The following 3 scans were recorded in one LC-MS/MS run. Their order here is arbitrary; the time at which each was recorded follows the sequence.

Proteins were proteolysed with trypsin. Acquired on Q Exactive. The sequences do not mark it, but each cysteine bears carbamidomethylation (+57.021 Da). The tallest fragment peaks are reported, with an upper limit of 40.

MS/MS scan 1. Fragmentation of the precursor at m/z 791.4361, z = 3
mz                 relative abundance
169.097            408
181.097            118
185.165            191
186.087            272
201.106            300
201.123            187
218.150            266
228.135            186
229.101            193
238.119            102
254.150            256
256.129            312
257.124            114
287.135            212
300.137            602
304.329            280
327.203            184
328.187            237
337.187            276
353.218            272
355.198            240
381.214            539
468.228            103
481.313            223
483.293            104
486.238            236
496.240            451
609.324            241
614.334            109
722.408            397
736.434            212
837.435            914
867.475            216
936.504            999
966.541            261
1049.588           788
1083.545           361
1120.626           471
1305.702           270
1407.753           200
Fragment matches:
  169.097 int. PA
  186.087 int. GQ
  201.106 a2
  201.123 y2-17
  218.150 y2
  229.101 b2
  238.119 int. PAS-18
  254.150 int. PGV
  256.129 int. PAS
  257.124 int. GQA
  287.135 int. TGQ
  300.137 b3
  328.187 int. LVD
  353.218 int. PGVV
  355.198 int. PASV
  381.214 y3
  468.228 b5-18
  483.293 int. PASVK
  486.238 b5
  496.240 y4
  609.324 y5
  614.334 b6
  722.408 y6
  837.435 y7
  867.475 b9
  936.504 y8
  966.541 b10
  1049.588 y9
  1120.626 y10
  1305.702 y12
Possible sequences:
1. MPASVKPGVVTGQALVDLLN(+0.98)YAK [almost certain, 99%]
RT: 98.1 min

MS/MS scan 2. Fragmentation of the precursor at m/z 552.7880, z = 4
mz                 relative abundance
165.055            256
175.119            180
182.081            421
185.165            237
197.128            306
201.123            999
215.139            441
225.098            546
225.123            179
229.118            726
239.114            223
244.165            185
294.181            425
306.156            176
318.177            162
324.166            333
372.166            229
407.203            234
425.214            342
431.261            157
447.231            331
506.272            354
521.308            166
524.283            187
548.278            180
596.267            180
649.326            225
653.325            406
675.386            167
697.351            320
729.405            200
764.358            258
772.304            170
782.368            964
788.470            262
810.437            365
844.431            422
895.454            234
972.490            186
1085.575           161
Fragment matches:
  197.128 y3^2
  201.123 int. TV
  229.118 int. VE
  239.114 int. HT
  294.181 y2
  306.156 b3-18
  324.166 b3
  407.203 b4-18
  425.214 b4
  506.272 b5-18
  521.308 y4
  524.283 b5
  653.325 b6
  729.405 y6
  764.358 b7-18
  782.368 b7
  844.431 y7
  895.454 b8
  972.490 y8
  1085.575 y9
Possible sequences:
1. SVHTVEEIVELQDAHQVFK [almost certain, 98%]
RT: 73.1 min

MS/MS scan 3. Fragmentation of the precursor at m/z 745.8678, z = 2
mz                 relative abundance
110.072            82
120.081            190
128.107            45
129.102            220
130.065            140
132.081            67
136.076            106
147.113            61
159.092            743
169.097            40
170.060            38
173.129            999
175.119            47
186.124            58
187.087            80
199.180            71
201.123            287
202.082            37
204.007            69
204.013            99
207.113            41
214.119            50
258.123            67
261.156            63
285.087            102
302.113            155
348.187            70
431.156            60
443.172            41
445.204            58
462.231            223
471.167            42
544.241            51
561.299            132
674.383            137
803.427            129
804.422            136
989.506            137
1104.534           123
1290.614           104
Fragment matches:
  129.102 y1-18
  147.113 y1
  159.092 immonium W
  173.129 a2
  186.124 int. VN-28
  201.123 b2
  202.082 int. NS
  214.119 int. VN
  261.156 y2
  302.113 int. WD
  348.187 y3
  431.156 int. DWE
  445.204 y4-17
  462.231 y4
  544.241 int. DWEL
  561.299 y5
  674.383 y6
  803.427 y7
  989.506 y8
  1104.534 y9
  1290.614 y10
Possible sequences:
1. TVWDWELVNSNK [almost certain, 99%]
RT: 80.0 min